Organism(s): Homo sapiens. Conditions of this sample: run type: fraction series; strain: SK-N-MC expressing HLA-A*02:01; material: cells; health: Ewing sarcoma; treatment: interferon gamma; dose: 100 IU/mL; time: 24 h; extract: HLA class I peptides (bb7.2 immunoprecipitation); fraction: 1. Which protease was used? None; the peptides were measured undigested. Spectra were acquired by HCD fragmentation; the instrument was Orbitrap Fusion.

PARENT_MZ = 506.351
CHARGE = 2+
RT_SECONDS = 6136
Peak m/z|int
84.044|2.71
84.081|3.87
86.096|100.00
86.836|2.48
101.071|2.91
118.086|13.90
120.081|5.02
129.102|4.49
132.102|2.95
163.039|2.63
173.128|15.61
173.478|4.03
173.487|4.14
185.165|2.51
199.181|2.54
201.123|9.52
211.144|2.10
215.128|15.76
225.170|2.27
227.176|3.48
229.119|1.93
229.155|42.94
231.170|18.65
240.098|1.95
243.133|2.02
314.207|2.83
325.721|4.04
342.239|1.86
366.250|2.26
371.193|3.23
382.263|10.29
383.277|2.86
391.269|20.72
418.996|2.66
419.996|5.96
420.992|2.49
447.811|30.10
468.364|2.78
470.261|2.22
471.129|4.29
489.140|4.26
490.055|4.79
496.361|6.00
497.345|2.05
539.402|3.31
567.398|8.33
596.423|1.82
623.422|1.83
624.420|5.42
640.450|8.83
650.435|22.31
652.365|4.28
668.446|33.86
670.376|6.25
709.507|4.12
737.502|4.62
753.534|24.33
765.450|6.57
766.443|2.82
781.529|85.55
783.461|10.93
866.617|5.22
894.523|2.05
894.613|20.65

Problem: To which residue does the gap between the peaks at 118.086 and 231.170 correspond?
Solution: Difference 113.084, in line with leucine or isoleucine (L/I) (residue mass 113.084).

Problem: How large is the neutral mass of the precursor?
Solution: 1010.687 Da. Working: subtract the proton mass 1.00728 from the m/z, then multiply by 2.

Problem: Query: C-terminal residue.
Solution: Valine (V)

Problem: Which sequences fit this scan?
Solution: RLLLATLLV (99%)

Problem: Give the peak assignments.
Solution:
  118.086 y1 +V
  231.170 y2 +L
  383.277 b3 +RLL
  496.361 b4 +L
  567.398 b5 +A
  668.446 b6 +T
  781.529 b7 +L
  391.269 b7++
  894.613 b8 +L
  447.811 b8++
  366.250 b3-NH3
  650.435 b6-H2O
  325.721 b6-H2O++
  382.263 b7-H2O++
  468.364 a4
  539.402 a5
  640.450 a6
  753.534 a7
  866.617 a8
  497.345 precursor-H2O++
  199.181 internal LL-CO
  227.176 internal LL
  86.096 Imm-L/I

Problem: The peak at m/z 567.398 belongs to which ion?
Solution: The identity of the m/z 567.398 peak is b5: the first 5 residues (RLLLA), charge 1+.

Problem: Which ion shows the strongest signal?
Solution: The peak at m/z 86.096 is the ion Imm-L/I, which here means the immonium ion of leucine or isoleucine.

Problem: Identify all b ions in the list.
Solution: b3, b4, b5, b6, b7 and b8.

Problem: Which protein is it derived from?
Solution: Agouti-signaling protein (ASIP, P42127), residues 5 to 13.